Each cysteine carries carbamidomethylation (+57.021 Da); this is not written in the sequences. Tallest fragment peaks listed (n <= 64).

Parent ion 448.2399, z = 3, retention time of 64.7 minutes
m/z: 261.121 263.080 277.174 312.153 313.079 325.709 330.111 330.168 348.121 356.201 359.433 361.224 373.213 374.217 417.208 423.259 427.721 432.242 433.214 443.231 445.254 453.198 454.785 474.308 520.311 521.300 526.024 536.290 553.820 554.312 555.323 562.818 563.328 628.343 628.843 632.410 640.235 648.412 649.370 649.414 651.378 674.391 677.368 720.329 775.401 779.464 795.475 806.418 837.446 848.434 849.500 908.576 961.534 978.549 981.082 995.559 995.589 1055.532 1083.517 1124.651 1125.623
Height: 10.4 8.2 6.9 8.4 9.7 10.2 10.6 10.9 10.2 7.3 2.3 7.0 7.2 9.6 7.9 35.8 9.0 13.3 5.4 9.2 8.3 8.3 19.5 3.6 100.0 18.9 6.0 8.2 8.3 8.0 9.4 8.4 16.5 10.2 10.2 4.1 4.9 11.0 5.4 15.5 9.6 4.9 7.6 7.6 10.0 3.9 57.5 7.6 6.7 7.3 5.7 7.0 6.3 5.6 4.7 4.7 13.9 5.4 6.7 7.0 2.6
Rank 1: SMESLFKPYIK
Certainty: 99%
Elemental formula: C63H99N13O17S | Theoretical neutral mass: 1341.7003 Da | Share of listed intensity explained: 53% | Cleavages seen: 9 of 10 | Order taken from the database: I10-K11
Labelled peaks:
ion	m/z
int(PY)	261.121
int(ESL-H2O)	312.153
b3-H2O	330.111
int(ESL)	330.168
b3	348.121
y3	423.259
y7^2	454.785
y4	520.311
int(FKPY)	536.290
y9-H2O^2	553.820
y9-NH3^2	554.312
y9^2	562.818
y10^2	628.343
y10^2 isotope	628.843
y5	648.412
y6	795.475
y8-NH3	978.549
y8	995.589
b9	1083.517
y9	1124.651

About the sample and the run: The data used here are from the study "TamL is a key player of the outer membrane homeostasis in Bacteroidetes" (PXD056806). The sample under study is from Flavobacterium johnsoniae. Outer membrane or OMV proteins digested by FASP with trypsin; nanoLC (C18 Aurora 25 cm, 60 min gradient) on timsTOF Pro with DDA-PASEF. Conditions of this sample: medium: CYE medium. Enzyme used for proteolysis: trypsin. Instrument | timsTOF Pro.